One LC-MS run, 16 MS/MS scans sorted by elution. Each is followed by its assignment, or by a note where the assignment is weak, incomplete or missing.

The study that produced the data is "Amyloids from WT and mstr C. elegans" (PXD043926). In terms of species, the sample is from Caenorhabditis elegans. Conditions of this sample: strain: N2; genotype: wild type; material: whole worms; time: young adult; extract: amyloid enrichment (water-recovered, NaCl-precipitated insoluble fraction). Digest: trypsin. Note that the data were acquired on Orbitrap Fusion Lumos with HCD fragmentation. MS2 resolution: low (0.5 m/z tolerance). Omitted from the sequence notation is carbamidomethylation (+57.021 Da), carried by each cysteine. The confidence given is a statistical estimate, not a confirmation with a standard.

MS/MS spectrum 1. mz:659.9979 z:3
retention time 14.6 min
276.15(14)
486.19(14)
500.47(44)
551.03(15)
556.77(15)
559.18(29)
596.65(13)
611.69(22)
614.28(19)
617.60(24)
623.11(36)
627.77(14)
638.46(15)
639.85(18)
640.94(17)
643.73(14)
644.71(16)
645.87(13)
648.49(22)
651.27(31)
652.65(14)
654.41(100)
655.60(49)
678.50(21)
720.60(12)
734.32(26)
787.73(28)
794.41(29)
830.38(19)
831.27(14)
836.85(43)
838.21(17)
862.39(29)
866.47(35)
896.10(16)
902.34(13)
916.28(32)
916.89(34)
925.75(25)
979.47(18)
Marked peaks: 276.15: y2; 866.47: y7; 979.47: y8; 559.18: y9++; 734.32: b6; 862.39: b7; 500.47: b8++; 556.77: b9++; 916.89: b15++; 486.19: b4-H2O; 623.11: y10++ or y5; 678.50: b11++ or y11-H2O++
Peptide: RAFETEQHLSRPYSEK
Confidence in the match: very likely, 90%
Also possible: none
Matched intensity: 32%; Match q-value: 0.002; Protein: Zasp-like motif domain-containing protein (pqn-22, H2KZA3)

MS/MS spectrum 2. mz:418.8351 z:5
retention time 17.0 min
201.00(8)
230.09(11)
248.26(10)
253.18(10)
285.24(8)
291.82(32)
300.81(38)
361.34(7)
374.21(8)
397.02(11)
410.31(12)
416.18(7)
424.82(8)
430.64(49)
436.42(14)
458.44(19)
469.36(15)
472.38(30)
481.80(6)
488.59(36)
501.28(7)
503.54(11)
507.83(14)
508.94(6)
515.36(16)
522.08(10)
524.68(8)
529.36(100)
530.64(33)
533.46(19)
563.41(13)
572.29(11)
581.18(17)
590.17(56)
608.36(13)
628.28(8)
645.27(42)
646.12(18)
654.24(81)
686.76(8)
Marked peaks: 248.26: y2; 361.34: y3; 458.44: y4; 515.36: y5; 533.46: y9++; 590.17: y10++; 654.24: y11++; 488.59: y13+++; 472.38: b4; 529.36: b5; 628.28: b6; 253.18: b2-NH3; 501.28: a5; 230.09: y4++ or y2-H2O; 469.36: y8++ or y12+++
Peptide: LRSDGVGVQLQREHGPLTK
Confidence in the match: near certain, 99%
Also possible: none
Matched intensity: 51%; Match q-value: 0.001; Protein: Large ribosomal subunit protein uL16 (rpl-10L, Q09533)

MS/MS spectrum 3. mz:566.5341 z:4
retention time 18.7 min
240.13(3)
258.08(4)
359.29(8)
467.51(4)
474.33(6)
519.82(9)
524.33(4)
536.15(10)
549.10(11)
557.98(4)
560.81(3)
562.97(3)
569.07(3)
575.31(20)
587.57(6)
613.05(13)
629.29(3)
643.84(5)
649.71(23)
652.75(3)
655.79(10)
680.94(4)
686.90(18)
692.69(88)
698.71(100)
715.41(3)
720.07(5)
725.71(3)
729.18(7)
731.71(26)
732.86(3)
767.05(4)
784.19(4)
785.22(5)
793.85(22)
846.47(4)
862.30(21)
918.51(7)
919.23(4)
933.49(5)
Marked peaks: 359.29: y3; 474.33: y4; 587.57: y5; 715.41: y6; 846.47: y7; 933.49: y8; 536.15: y9++; 729.18: y12++; 793.85: y13++; 862.30: y14++; 575.31: y14+++; 613.05: y15+++; 698.71: y17+++; 731.71: y18+++; 692.69: y17-H2O+++; 649.71: y16-H2O+++ or y16-NH3+++
Peptide: AVEQLHEEQEHSMKIDALR
Confidence in the match: near certain, 99%
Also possible: none
Matched intensity: 74%; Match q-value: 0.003; Protein: Paramyosin (unc-15, P10567)

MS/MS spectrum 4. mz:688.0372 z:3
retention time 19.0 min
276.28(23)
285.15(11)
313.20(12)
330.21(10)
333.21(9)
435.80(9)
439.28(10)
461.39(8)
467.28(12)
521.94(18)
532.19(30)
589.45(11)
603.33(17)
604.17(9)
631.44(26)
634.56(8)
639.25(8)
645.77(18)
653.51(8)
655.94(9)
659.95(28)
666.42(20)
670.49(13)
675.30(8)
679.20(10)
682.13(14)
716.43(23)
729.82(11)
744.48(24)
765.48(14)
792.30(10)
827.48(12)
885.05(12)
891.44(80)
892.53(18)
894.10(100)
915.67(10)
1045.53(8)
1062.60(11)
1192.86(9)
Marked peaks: 461.39: y4; 532.19: y5; 631.44: y6; 744.48: y7; 1192.86: y11; 729.82: y13++; 765.48: y14++; 894.10: y17++; 639.25: y18+++; 276.28: b2; 521.94: b10++; 603.33: b11++; 659.95: b12++; 716.43: b13++; 333.21: y3 or b3; 682.13: precursor-H2O+++
Peptide: FKGTVAHEGDYLLVAKEGK
Confidence in the match: near certain, 99%
Also possible: none
Matched intensity: 52%; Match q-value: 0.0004

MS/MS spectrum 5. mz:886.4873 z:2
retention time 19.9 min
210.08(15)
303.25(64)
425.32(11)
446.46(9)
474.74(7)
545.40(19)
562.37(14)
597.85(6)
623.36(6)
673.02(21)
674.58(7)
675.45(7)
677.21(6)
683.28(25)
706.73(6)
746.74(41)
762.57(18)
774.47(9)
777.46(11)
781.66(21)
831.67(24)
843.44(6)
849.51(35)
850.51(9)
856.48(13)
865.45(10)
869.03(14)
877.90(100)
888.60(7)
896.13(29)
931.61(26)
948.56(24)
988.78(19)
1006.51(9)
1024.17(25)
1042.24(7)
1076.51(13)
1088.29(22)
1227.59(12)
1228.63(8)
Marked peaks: 303.25: y2; 545.40: y4; 674.58: y5; 623.36: y10++; 673.02: y11++; 1227.59: b11; 877.90: precursor-H2O++
Peptide: AQVEVSQIRSEIEKR
Confidence in the match: very likely, 90%
Also possible: none
Matched intensity: 31%; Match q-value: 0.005; Protein: Myosin-4 (unc-54, P02566)

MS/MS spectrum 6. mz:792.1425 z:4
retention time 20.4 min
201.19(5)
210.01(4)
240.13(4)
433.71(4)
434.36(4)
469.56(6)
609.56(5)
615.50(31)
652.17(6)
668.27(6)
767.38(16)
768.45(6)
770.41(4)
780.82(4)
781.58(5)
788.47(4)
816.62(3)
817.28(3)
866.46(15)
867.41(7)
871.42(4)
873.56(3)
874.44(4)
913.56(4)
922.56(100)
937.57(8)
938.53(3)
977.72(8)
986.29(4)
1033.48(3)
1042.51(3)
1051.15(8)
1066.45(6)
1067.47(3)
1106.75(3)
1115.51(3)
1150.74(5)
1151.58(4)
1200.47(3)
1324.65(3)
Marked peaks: 770.41: y7; 871.42: y8; 780.82: y14++; 816.62: y15++; 873.56: y16++; 986.29: y18++; 1115.51: y20++; 1150.74: y21++; 668.27: b6; 767.38: b7; 866.46: b8; 937.57: b9; 1066.45: b10; 768.45: b7 iso1; 867.41: b8 iso1; 938.53: b9 iso1; 1067.47: b10 iso1
Peptide: PPTEDQVVAEEQPNATMETKVTGQGQPKR
Confidence in the match: very likely, 90%
Also possible: none
Matched intensity: 31%; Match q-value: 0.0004; Protein: Isoform b of Protein unc-87 (unc-87, P37806-2)

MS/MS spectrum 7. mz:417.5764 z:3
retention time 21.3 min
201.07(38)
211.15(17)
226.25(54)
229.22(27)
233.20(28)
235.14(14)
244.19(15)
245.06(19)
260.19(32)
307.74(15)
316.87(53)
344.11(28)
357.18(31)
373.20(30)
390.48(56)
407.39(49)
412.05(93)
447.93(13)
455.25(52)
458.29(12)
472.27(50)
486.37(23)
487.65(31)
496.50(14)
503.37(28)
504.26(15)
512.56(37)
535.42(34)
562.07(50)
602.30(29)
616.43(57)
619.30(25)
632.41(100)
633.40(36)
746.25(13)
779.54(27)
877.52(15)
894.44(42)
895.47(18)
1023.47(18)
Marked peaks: 260.19: y2; 407.39: y3; 535.42: y4; 632.41: y5; 316.87: y5++; 779.54: y6; 390.48: y6++; 894.44: y7; 447.93: y7++; 1023.47: y8; 512.56: y8++; 562.07: y9++; 357.18: b3; 472.27: b4; 619.30: b5; 496.50: b8++; 877.52: y7-NH3; 503.37: y8-H2O++; 211.15: b2-NH3; 455.25: b4-NH3; 602.30: b5-NH3; 633.40: y5 iso1; 895.47: y7 iso1
Peptide: KVEDFPKFLK
Confidence in the match: near certain, 99%
Also possible: none
Matched intensity: 62%; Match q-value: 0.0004; Protein: Elongation factor 1-alpha (eef-1A.1, P53013)

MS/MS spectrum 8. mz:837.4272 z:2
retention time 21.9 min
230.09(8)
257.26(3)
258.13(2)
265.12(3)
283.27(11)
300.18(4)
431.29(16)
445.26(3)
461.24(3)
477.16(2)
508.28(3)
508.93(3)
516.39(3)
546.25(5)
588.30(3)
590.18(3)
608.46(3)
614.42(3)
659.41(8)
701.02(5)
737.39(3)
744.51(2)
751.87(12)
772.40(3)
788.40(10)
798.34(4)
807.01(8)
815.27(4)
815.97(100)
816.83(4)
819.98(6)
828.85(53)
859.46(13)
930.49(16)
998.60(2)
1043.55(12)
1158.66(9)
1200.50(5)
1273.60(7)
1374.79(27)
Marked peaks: 744.51: y6; 1374.79: y12; 300.18: b3; 930.49: b9; 1043.55: b10; 614.42: y5-NH3; 283.27: b3-NH3; 798.34: b8-H2O; 788.40: a8; 828.85: precursor-H2O++
Peptide: EIGSADENNLITNRK
Confidence in the match: likely, 80%
Also possible: none

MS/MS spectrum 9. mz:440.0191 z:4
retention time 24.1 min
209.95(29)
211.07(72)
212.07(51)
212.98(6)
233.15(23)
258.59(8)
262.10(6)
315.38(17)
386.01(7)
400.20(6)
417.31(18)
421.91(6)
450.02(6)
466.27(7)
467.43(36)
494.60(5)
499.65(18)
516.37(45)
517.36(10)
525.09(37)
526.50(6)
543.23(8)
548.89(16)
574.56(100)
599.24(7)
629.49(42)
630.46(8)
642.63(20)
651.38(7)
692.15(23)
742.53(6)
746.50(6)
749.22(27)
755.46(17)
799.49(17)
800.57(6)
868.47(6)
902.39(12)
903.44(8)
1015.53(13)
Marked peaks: 417.31: y3; 516.37: y4; 629.49: y5; 315.38: y5++; 742.53: y6; 799.49: y7; 450.02: y8++; 642.63: y12++; 692.15: y13++; 749.22: y14++; 548.89: y15+++; 1015.53: b10; 233.15: a2; 517.36: y4 iso1; 630.46: y5 iso1; 800.57: y7 iso1
Peptide: IFNVTRGAVGIIVNKR
Confidence in the match: near certain, 99%
Also possible: none
Matched intensity: 39%; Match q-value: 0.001; Protein: Large ribosomal subunit protein eL21 (rpl-21, P34334)

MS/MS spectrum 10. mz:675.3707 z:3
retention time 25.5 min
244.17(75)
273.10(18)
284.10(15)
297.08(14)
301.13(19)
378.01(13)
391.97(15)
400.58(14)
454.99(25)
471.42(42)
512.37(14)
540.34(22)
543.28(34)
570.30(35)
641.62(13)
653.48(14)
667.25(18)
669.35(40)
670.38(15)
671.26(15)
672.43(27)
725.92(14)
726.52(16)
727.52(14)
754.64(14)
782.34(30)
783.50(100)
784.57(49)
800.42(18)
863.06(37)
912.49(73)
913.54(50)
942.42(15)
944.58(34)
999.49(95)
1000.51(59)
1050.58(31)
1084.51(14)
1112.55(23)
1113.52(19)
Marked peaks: 244.17: y2; 471.42: y5; 570.30: y6; 726.52: y8; 783.50: y9; 912.49: y10; 653.48: b6; 782.34: b7; 391.97: b7++; 942.42: b8; 999.49: b9; 1112.55: b10; 784.57: y9 iso1; 913.54: y10 iso1; 1000.51: b9 iso1; 1113.52: b10 iso1
Peptide: IIRGVNECGIEGGVVGGIPK
Confidence in the match: near certain, 99%
Also possible: none
Matched intensity: 59%; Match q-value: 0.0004; Protein: Peptidase C1A papain C-terminal domain-containing protein (cpr-9, Q20950)

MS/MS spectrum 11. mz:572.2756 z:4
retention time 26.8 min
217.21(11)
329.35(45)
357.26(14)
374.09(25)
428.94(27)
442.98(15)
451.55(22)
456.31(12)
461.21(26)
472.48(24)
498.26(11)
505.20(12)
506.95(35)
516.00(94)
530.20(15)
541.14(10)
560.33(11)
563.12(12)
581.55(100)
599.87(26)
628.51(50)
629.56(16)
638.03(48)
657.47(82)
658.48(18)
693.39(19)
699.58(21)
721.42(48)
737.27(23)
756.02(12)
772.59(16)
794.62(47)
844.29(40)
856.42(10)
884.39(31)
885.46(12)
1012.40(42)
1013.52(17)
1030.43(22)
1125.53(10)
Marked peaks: 560.33: y5; 657.47: y6; 329.35: y6++; 772.59: y7; 472.48: y9++; 1030.43: y10; 516.00: y10++; 581.55: y11++; 638.03: y12++; 461.21: b3; 721.42: b5; 884.39: b6; 442.98: b6++; 1012.40: b7; 506.95: b7++; 1125.53: b8; 456.31: y4-NH3; 658.48: y6 iso1; 885.46: b6 iso1; 1013.52: b7 iso1
Peptide: CYHIFYQIMSGNDPSLRGK
Confidence in the match: near certain, 99%
Also possible: none
Matched intensity: 63%; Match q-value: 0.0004; Protein: Myosin-3 (myo-3, P12844)

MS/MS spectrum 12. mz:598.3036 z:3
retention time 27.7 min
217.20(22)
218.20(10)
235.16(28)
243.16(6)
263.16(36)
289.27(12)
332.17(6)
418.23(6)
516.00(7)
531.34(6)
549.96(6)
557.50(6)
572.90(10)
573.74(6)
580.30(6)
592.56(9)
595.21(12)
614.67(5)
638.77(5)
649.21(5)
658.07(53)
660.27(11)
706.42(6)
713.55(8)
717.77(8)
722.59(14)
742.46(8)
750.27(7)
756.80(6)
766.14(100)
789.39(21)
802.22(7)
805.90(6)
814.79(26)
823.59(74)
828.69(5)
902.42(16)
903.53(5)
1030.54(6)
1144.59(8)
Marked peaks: 289.27: y3; 418.23: y4; 531.34: y5; 660.27: y6; 789.39: y7; 902.42: y8; 1030.54: y9; 516.00: y9++; 1144.59: y10; 572.90: y10++; 658.07: y12++; 722.59: y13++; 766.14: y14++; 823.59: y15++; 263.16: b2; 649.21: b6; 713.55: y13-H2O++; 332.17: b3-H2O; 235.16: a2; 592.56: precursor-H2O+++; 903.53: y8 iso1
Peptide: FDSEGLNKLEEIEAAK
Confidence in the match: near certain, 99%
Also possible: none
Matched intensity: 73%; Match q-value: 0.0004; Protein: Myosin-3 (myo-3, P12844)

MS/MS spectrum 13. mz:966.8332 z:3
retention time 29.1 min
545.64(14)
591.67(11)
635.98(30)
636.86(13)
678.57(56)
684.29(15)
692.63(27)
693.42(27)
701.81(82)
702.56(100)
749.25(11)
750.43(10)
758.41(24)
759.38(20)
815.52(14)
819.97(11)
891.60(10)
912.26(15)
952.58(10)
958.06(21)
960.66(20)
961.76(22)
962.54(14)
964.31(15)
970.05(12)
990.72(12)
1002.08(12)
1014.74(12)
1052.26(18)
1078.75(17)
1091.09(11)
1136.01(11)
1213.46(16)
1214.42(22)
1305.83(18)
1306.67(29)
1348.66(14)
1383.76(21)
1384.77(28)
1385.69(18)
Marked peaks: 1305.83: y12; 701.81: y13++; 1214.42: y22++; 1306.67: y24++; 1213.46: b10; 635.98: b11++; 1383.76: b12; 692.63: b12++; 758.41: y14++ or y7-H2O
Peptide: WTLAQLRQTDGIIPSQAGWNKGDSQK
Confidence in the match: very likely, 90%
Also possible: none
Matched intensity: 31%; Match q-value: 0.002; Protein: Protein unc-87 (unc-87, P37806)

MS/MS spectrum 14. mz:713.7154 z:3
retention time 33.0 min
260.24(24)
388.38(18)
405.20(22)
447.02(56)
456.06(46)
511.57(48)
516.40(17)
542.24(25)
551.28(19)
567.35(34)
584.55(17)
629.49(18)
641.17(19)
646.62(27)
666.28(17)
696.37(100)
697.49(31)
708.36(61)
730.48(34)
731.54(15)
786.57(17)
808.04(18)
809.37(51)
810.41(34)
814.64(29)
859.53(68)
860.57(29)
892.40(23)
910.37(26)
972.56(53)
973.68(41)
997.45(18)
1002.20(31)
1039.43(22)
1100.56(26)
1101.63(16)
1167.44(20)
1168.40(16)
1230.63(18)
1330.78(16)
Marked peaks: 260.24: y2; 388.38: y3; 516.40: y4; 629.49: y5; 730.48: y6; 859.53: y7; 972.56: y8; 1100.56: y9; 551.28: y9++; 1330.78: y11; 666.28: y11++; 567.35: b6; 696.37: b7; 809.37: b8; 405.20: b8++; 910.37: b9; 456.06: b9++; 1039.43: b10; 1167.44: b11; 584.55: b11++; 641.17: b12++; 997.45: b18++; 892.40: b9-H2O; 697.49: b7 iso1; 731.54: y6 iso1; 810.41: b8 iso1; 860.57: y7 iso1; 973.68: y8 iso1; 1101.63: y9 iso1; 1168.40: b11 iso1
Peptide: HGDSVAELTEQLETLQKLK
Confidence in the match: near certain, 99%
Also possible: none
Matched intensity: 73%; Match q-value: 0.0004; Protein: Myosin-3 (myo-3, P12844)

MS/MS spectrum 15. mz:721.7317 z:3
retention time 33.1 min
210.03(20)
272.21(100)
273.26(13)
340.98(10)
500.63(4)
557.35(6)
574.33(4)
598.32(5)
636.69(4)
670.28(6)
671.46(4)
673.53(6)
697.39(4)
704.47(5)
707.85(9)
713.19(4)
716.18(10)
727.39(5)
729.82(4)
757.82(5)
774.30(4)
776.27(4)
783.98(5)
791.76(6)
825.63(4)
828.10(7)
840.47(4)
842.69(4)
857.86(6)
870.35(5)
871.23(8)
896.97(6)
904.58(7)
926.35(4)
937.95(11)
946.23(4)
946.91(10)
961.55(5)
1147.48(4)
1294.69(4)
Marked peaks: 272.21: y2; 670.28: y6; 896.97: y16++; 598.32: b5; 946.91: b17++; 727.39: b6-H2O; 1147.48: b10-H2O; 574.33: b10-H2O++; 937.95: b17-NH3++ or b17-H2O++
Peptide: ELKNIFAAYDKSLLVADPR
Confidence in the match: very likely, 90%
Also possible: none
Matched intensity: 45%; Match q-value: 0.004; Protein: Small ribosomal subunit protein uS9 (rps-16, Q22054)

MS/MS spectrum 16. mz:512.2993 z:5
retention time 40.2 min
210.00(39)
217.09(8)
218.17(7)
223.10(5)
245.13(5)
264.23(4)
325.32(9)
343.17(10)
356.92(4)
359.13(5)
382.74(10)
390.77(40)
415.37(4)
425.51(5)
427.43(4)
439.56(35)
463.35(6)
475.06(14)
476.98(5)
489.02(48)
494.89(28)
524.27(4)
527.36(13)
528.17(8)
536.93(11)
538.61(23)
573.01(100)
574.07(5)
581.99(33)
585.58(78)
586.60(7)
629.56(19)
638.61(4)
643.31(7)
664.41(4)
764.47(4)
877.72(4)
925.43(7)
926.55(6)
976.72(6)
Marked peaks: 527.36: y5; 264.23: y5++; 664.41: y6; 925.43: y8; 463.35: y8++; 536.93: y9++; 585.58: y10++; 325.32: b5++; 764.47: b6; 382.74: b6++; 439.56: b7++; 976.72: b8; 489.02: b8++; 538.61: b9++; 581.99: b10++; 638.61: b11++; 629.56: b11-H2O++
Peptide: LIREHDLVVSLLPFNFHPLVAK
Confidence in the match: near certain, 99%
Also possible: none
Matched intensity: 49%; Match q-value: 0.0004; Protein: Saccharopine dehydrogenase (aass-1, U4PFH6)